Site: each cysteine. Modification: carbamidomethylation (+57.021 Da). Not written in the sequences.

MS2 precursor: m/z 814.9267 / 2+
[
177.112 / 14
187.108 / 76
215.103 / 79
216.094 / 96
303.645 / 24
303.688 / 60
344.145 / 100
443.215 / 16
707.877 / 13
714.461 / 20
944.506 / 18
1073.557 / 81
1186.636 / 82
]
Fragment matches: 714.461 = y6, 944.506 = y8 +DD, 1073.557 = y9 +E, 1186.636 = y10 +I, 707.877 = y12^2 +EV, 215.103 = b2 +DV, 344.145 = b3 +E, 443.215 = b4 +V, 187.108 = a2
Ranked matches: {"DVEVIEDDKQGIIR": "highly likely"}
Mods: none
Share of listed intensity explained: 71%
Backbone bonds with an ion: 6 of 13
Protein: Small ribosomal subunit protein uS8 (rpsH, Q8DS27)
Taxon: Streptococcus mutans
Precursor neutral mass: 1627.839 Da

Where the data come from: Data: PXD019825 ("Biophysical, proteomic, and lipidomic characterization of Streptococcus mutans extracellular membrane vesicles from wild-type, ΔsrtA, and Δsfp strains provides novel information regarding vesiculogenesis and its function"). The sample is from Streptococcus mutans serotype C. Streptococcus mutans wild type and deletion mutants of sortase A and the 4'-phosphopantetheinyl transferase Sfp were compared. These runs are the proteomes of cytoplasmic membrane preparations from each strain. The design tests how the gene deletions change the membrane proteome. Recorded for this sample: material: cytoplasmic membrane; medium: Terleckyj defined medium; genotype: wild type. Proteins were cut into peptides with trypsin. Mass spectrometer: Q Exactive HF.